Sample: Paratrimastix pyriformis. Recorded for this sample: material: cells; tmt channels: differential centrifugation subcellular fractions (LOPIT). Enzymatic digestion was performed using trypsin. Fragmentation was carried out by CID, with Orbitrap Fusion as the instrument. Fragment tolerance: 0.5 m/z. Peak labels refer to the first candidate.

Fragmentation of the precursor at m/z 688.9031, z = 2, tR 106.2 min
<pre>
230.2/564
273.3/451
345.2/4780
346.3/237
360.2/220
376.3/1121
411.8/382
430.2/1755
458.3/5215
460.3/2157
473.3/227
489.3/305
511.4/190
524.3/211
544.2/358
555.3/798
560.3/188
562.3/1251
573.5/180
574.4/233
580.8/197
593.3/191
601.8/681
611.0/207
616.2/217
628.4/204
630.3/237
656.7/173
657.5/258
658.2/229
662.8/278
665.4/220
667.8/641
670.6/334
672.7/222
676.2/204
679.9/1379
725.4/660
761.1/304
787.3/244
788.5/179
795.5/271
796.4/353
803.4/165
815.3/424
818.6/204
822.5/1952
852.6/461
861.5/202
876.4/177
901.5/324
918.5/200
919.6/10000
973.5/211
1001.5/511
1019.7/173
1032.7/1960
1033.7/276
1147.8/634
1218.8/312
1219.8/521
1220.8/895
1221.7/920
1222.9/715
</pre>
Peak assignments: y(5) (919.6) | b(2) (458.3) | b(1) (345.2) | y(5)(2+) (460.3) | y(6) (1032.7) | y(4) (822.5) | a(2) (430.2) | precursor-H2O(2+) (679.9) | y(2) (562.3) | y(1) (376.3) | b(3) (555.3) | y(3) (725.4) | b(6) (1001.5) | b(5) (815.3) | y(4)(2+) (411.8) | y(5)-H2O (901.5) | y(6) isotope (1033.7)
Putative peptide: [+229.1629]-DLPPYWK[+229.1629] - 0.99
Modified residues: a TMT 6/10/11-plex tag on the N-terminus and a TMT 6/10/11-plex tag on K7
Error: +0.8 ppm
Matched intensity: 70%
Bonds covered: 6 of 6
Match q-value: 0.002
Organism: Paratrimastix pyriformis
Residues the ladder does not order: none